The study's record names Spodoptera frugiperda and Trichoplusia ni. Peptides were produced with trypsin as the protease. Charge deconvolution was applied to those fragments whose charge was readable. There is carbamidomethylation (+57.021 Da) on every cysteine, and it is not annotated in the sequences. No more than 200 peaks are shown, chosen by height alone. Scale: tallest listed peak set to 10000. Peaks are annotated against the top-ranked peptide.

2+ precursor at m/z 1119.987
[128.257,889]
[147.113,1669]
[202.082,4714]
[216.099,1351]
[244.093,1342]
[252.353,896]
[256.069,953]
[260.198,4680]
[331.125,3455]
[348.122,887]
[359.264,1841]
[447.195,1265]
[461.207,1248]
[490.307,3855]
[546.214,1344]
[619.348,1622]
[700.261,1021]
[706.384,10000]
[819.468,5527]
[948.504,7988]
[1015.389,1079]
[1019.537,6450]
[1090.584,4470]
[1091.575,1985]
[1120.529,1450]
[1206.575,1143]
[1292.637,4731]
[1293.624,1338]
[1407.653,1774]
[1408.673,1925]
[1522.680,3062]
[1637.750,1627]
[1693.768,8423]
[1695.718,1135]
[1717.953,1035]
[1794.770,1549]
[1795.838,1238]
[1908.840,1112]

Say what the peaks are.
147.113 = y1 +K, 260.198 = y2 +L, 359.264 = y3 +V, 490.307 = y4 +M, 619.348 = y5 +E, 706.384 = y6 +S, 819.468 = y7 +L, 948.504 = y8 +E, 1019.537 = y9 +A, 1090.584 = y10 +A, 1292.637 = y12 +SD, 1407.653 = y13 +D, 1522.680 = y14 +D, 1693.768 = y16 +GN, 1794.770 = y17 +T, 1908.840 = y18 +N, 202.082 = b2 +SN, 331.125 = b3 +E, 546.214 = b5 +NT, 700.261 = b7-NH3, 216.099 = internal NT, 244.093 = internal NE, 348.122 = internal SEM, 461.207 = internal LSEM

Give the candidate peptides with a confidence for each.
* SNENTGNDDSDAAELSEMVLK, 0.99

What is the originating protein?
H/ACA ribonucleoprotein complex non-core subunit NAF1 (LOC113492252, A0A7E5VB31, Trichoplusia ni), residues 34 to 54.

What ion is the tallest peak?
Ion y6 is the peak at m/z 706.384: the last 6 residues (SEMVLK), charge 1+.

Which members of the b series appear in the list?
b2, b3 and b5.

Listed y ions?
y1, y2, y3, y4, y5, y6, y7, y8, y9, y10, y12, y13, y14, y16, y17 and y18.